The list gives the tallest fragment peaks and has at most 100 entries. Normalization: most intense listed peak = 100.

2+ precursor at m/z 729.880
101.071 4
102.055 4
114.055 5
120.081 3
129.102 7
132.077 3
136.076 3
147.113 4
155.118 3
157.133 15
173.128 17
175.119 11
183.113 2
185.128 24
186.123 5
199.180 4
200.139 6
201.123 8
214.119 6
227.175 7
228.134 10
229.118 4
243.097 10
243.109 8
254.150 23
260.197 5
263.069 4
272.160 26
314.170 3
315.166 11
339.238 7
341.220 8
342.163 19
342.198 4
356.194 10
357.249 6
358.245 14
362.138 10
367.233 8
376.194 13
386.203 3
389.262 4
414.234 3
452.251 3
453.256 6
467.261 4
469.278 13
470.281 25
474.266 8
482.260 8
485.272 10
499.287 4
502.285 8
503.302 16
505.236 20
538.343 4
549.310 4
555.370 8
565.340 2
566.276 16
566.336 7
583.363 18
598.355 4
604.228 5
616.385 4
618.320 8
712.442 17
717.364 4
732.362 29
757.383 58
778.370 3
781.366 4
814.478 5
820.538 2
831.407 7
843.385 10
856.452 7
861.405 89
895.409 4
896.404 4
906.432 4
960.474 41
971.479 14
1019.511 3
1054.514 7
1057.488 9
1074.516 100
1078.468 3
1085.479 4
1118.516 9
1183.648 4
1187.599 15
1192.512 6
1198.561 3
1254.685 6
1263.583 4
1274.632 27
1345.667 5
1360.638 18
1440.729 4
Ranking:
1. LASINVENIESNR, 0.99
Formula: C60H103N19O23; Theoretical neutral mass: 1457.7474 Da; Share of listed intensity explained: 51%; Observed mass: 1457.745 Da
Peaks accounted for: 1074.516 (y(9)); 861.405 (y(7)); 960.474 (y(8)); 732.362 (y(6)); 1274.632 (y(11)); 272.160 (b(3)); 185.128 (b(2)); 254.150 (b(3)-18); 505.236 (y(4)); 173.128 (int SI-28); 157.133 (a(2)); 1187.599 (y(10)); 376.194 (y(3)); 175.119 (y(1)); 315.166 (int SIN); 228.134 (int IN); 1057.488 (y(9)-17); 201.123 (int SI); 482.260 (b(5)-17); 367.233 (b(4)-18); 618.320 (y(5)); 200.139 (int IN-28); 214.119 (int NV); 186.123 (int NV-28); 1345.667 (y(12)); 499.287 (b(5)); 598.355 (b(6)); 102.055 (Imm-E); 229.118 (int VE); 386.203 (int ASIN); 414.234 (int SINV); 183.113 (int SI-18)

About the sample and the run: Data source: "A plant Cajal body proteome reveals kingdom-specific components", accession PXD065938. Biological source: Nicotiana benthamiana. Sample details: material: leaf nuclear fractions and isolated Cajal bodies; extract: fluorescence-activated sorted nuclei and particles, crosslink reversed; method: label-free, Orbitrap Exploris 480, top20 HCD; pooled peak list. For digestion, trypsin was used. These are deconvoluted peaks, so an ion of higher charge, the precursor included, can appear at its 1+ m/z.